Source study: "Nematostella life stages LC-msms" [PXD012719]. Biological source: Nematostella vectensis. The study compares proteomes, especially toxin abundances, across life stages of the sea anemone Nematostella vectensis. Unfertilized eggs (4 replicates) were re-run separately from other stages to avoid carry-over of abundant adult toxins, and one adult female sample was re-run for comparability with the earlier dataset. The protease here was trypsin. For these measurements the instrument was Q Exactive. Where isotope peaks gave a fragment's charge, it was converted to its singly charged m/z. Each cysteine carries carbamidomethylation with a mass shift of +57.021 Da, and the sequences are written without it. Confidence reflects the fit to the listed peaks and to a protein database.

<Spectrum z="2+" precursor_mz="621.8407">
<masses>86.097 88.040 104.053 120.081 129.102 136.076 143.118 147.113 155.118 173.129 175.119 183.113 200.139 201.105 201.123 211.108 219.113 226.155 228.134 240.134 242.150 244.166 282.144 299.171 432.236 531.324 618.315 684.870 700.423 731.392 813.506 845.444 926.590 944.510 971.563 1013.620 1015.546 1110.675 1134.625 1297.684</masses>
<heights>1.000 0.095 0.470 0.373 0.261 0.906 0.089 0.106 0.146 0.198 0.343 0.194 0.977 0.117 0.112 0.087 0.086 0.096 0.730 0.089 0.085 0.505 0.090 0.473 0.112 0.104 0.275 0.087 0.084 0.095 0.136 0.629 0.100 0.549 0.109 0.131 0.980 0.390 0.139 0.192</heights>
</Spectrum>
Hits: {"NLAVNIWWAR": "99%"}
Formula: C59H87N17O13 | Theoretical neutral mass: 1241.6669 Da | Mass error: -0.1 ppm | Matched intensity: 54% | From protein: JmjC domain-containing protein (NEMVEDRAFT_v1g245101, A7SGD8) | Position in protein: 255-264 | Taxon: Nematostella vectensis | Observed mass: 1241.667 Da | Residues whose order the peaks leave open: N1-L2, W8-A9
Peak identities: imm L/I at 86.10; y8 at 1015.55; a2 at 200.14; b2 at 228.13; y6 at 845.44; y7 at 944.51; b3 at 299.17; y1 at 175.12; y4 at 618.32; y3 at 432.24; y5 at 731.39; b3-NH3 at 282.14; b2-NH3 at 211.11